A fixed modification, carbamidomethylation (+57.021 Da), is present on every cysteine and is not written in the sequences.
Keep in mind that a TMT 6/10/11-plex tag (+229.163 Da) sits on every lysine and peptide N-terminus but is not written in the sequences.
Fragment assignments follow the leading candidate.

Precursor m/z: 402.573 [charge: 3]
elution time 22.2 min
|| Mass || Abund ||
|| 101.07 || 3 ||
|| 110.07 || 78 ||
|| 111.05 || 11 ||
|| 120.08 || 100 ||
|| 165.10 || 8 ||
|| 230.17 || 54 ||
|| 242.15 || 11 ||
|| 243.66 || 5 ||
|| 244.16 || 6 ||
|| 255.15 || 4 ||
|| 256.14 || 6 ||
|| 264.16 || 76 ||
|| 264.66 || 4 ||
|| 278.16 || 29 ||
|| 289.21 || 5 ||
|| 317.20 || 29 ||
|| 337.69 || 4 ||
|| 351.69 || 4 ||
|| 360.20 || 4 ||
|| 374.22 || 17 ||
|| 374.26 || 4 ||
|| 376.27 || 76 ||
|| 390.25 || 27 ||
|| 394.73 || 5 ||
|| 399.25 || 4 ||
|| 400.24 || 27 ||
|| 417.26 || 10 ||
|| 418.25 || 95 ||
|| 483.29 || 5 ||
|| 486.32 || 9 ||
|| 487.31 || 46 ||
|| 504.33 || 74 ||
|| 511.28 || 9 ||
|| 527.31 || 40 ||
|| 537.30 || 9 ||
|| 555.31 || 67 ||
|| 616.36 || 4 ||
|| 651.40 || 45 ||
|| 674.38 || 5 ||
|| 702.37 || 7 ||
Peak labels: 376.27 [y1], 487.31 [b3], 702.37 [y4-NH3], 360.20 [y4(2+)]
Shortlist:
  EAGITEK [0.55]
Neutral mass: 1204.697 Da

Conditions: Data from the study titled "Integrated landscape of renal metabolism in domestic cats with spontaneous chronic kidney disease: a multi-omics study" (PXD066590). The biological material was derived from Felis catus. Conditions of this sample: material: kidney cortex. Protease: trypsin. Note that the instrument was Orbitrap Fusion Lumos. Low-resolution MS/MS; allow 0.5 m/z on fragment masses.